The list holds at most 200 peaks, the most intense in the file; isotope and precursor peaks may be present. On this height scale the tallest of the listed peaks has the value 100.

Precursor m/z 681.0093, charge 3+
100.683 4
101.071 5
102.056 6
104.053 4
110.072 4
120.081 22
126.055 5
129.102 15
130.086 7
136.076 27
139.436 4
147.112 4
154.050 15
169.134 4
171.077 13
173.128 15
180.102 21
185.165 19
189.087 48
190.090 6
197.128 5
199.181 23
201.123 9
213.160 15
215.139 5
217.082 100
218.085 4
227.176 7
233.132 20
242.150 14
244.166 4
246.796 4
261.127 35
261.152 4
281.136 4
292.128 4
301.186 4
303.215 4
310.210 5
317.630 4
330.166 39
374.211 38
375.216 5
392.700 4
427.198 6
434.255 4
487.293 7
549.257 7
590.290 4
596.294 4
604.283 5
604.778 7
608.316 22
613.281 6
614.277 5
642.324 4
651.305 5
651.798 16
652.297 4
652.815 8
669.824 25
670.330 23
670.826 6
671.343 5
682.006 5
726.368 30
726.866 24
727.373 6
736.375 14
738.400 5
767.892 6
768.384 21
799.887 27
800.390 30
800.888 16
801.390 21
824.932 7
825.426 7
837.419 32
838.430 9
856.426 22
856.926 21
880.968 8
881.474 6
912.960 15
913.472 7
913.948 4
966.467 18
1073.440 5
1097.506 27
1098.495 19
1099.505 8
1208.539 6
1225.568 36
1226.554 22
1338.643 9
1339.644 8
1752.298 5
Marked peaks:
m/z 101.071: Q immonium
m/z 102.056: E immonium
m/z 104.053: M immonium
m/z 129.102: y(1)-H2O
m/z 130.086: y(1)-NH3
m/z 147.112: y(1)
m/z 189.087: a(2)
m/z 190.090: a(2) iso1
m/z 199.181: internal-LL-CO
m/z 217.082: b(2)
m/z 218.085: b(2) iso1
m/z 227.176: internal-LL
m/z 233.132: internal-LM[Oxidation]-CO
m/z 242.150: internal-IQ
m/z 261.127: internal-LM[Oxidation]
m/z 261.152: y(4)++
m/z 303.215: y(2)
m/z 330.166: b(3)
m/z 374.211: internal-LLM[Oxidation]
m/z 375.216: internal-LLM[Oxidation] iso1
m/z 434.255: y(3)
m/z 487.293: internal-LLM[Oxidation]I
m/z 549.257: y(9)++
m/z 590.290: b(5)
m/z 604.283: y(10)-H2O++
m/z 604.778: y(10)-NH3++
m/z 608.316: y(5)
m/z 613.281: y(10)++
m/z 669.824: y(11)++
m/z 670.330: y(11)++ iso1
m/z 670.826: y(11)++ iso2
m/z 726.368: y(12)++
m/z 726.866: y(12)++ iso1
m/z 727.373: y(12)++ iso2
m/z 736.375: y(6)
m/z 767.892: y(13)-CH4SO++
m/z 799.887: y(13)++
m/z 800.390: y(13)++ iso1
m/z 800.888: y(13)++ iso2
m/z 801.390: y(13)++ iso3
m/z 837.419: y(7)
m/z 856.426: y(14)++
m/z 856.926: y(14)++ iso1
m/z 880.968: y(15)-CH4SO++
m/z 881.474: y(15)-CH4SO++ iso1
m/z 912.960: y(15)++
m/z 966.467: y(8)
m/z 1097.506: y(9)
m/z 1208.539: y(10)-NH3
m/z 1225.568: y(10)
m/z 1338.643: y(11)
m/z 1339.644: y(11) iso1
Candidates, best first:
- SELLM[Oxidation]IIQMETQSSMRK, confident, 99%
Modified residues: oxidation on M5
Theoretical neutral mass: 2040.0054 Da
Precursor error: +0.3 ppm
Matched intensity: 69%
Bonds covered: 15 of 16
Precursor neutral mass: 2040.006 Da

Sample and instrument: The sample under study is from Homo sapiens. Proteins were cut into peptides with trypsin. Peptides were fragmented with HCD.